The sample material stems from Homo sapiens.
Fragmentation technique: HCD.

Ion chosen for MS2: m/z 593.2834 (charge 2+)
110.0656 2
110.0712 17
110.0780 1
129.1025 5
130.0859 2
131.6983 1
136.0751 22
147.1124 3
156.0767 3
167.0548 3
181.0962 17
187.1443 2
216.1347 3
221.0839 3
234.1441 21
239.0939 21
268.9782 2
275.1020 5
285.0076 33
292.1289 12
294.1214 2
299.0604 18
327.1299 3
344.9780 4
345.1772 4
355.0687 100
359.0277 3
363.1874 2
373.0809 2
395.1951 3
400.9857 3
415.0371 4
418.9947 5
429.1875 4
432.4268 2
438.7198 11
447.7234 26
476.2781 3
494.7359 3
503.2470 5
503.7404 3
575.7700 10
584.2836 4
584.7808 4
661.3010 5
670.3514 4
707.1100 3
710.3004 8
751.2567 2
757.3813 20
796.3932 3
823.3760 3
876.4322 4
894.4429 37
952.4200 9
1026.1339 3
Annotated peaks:
147.11 → y1
234.14 → y2
363.19 → y3
670.35 → y6
757.38 → y7
894.44 → y8
447.72 → y8²⁺
292.13 → b2
429.19 → b3
710.30 → b6
823.38 → b7
952.42 → b8
129.10 → y1-H2O
130.09 → y1-NH3
216.13 → y2-H2O
345.18 → y3-H2O
876.43 → y8-H2O
438.72 → y8-H2O²⁺
275.10 → b2-NH3
584.28 → precursor-H2O²⁺
110.07 → imm H
136.08 → imm Y
584.78 → precursor-H2O²⁺ M+1
Putative peptide: YQHSGHLESK
Reliability: 0.99
Modifications: none | Molecular formula: C51H76N16O17 | Monoisotopic mass: 1184.5574 Da | Share of listed intensity explained: 45% | Protein: Uncharacterized protein C10orf62 (C10orf62, Q5T681)